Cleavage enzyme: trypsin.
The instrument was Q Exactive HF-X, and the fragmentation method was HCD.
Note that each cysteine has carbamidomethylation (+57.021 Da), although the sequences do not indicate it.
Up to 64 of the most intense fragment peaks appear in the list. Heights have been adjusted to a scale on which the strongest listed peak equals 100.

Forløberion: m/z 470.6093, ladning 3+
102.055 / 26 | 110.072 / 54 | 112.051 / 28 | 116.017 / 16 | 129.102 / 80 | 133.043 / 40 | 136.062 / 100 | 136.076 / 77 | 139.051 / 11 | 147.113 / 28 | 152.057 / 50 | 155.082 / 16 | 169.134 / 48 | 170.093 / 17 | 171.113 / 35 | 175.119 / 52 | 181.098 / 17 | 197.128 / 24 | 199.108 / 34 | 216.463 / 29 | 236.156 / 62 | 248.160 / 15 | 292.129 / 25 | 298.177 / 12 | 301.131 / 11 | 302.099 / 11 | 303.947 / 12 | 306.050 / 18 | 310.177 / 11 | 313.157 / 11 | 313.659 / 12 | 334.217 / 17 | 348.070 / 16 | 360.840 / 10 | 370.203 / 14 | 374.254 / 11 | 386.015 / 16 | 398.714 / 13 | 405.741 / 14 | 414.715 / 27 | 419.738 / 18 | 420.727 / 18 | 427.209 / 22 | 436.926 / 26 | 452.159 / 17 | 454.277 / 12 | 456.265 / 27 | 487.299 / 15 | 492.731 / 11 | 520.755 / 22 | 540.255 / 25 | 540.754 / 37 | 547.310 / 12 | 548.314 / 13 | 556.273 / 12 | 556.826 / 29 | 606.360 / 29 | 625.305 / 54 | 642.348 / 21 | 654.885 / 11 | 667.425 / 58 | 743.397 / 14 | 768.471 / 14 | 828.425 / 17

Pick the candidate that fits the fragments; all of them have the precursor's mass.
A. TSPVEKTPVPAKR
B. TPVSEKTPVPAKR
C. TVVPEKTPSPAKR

(B)
In terms of matched b and y ions, the counts are 10 for A, 14 for B and 4 for C.

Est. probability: 99%
Marked peaks: 175.119 y1, 374.254 y3, 236.156 y4++, 667.425 y6, 334.217 y6++, 768.471 y7, 556.826 y10++, 606.360 y11++, 654.885 y12++, 436.926 y12+++, 199.108 b2, 298.177 b3, 642.348 b6, 743.397 b7, 420.727 b8++, 454.277 y4-NH3, 548.314 y10-NH3++, 181.098 b2-H2O, 171.113 a2, 102.055 E immonium